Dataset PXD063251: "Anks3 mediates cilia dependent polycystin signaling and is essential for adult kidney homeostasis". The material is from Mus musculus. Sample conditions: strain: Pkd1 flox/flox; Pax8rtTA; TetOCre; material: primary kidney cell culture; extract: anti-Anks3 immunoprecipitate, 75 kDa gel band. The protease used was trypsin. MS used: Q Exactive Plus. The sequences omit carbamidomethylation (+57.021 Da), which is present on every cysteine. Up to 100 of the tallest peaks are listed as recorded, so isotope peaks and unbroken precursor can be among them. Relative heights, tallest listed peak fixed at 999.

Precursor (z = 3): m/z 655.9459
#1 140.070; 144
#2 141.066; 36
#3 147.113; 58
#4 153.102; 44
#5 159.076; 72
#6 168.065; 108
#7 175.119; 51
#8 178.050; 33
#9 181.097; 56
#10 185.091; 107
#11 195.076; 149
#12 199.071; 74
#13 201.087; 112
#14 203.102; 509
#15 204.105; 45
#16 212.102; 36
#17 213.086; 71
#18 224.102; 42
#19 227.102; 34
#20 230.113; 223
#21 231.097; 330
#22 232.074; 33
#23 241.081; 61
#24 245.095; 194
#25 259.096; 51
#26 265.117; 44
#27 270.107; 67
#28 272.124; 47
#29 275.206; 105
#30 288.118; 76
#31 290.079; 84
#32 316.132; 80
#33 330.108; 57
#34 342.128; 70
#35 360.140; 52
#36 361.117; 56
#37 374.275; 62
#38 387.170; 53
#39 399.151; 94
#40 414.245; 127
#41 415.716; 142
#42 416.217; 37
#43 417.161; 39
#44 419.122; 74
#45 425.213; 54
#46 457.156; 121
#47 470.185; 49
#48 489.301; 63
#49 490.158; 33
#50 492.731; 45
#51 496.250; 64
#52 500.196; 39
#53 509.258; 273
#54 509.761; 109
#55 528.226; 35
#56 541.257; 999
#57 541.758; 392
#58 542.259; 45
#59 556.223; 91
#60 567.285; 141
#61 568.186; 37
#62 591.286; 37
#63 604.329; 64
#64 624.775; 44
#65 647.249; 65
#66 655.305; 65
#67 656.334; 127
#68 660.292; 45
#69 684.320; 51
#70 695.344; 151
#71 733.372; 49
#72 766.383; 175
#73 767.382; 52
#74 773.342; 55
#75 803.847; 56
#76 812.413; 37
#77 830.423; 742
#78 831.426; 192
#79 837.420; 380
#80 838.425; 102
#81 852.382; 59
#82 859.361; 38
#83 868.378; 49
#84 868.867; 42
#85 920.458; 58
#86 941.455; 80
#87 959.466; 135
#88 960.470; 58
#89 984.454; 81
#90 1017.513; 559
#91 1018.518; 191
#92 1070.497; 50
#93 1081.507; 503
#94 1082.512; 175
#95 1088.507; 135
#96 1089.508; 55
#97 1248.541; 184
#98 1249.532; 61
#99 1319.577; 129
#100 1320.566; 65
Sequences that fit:
1) TEESAEACEEPEDDVKK: 99%
Molecular formula: C78H124N20O37S; Monoisotopic mass: 1964.8157 Da; Mass error: +0.1 ppm; Explained intensity: 37%; Bond coverage: 13 of 16; Neutral mass: 1964.816 Da; Residues whose order the peaks leave open: T1-E2, S4-E6
Ions assigned: 147.113 = y(1), 203.102 = a(2), 204.105 = a(2) 13C, 213.086 = b(2)-H2O, 231.097 = b(2), 270.107 = internal ESA-H2O, 272.124 = internal AEA, 275.206 = y(2), 288.118 = internal ESA, 342.128 = b(3)-H2O, 360.140 = b(3), 361.117 = internal EAC, 374.275 = y(3), 415.716 = y(7)²⁺, 416.217 = y(7)²⁺ 13C, 417.161 = internal EESA, 419.122 = internal CEE, 457.156 = internal PEDD, 489.301 = y(4), 490.158 = internal EACE, 500.196 = b(5)-H2O, 556.223 = internal PEDDV, 604.329 = y(5), 624.775 = y(10)²⁺, 647.249 = b(6), 660.292 = y(11)²⁺, 684.320 = internal PEDDVK, 733.372 = y(6), 803.847 = y(14)²⁺, 812.413 = y(7)-H2O, 830.423 = y(7), 831.426 = y(7) 13C, 859.361 = y(15)-H2O²⁺, 941.455 = y(8)-H2O, 959.466 = y(8), 960.470 = y(8) 13C, 1070.497 = y(9)-H2O, 1088.507 = y(9), 1089.508 = y(9) 13C, 1248.541 = y(10), 1319.577 = y(11)
Probably mixed in: TQPM(+15.99)AAQAASYR, charge 2, m/z 655.81; its peaks: 175.119 = y(1), 230.113 = b(2), 425.213 = y(3), 496.250 = y(4), 567.285 = y(5), 695.344 = y(6), 766.383 = y(7), 837.420 = y(8), 984.454 = y(9), 1081.507 = y(10)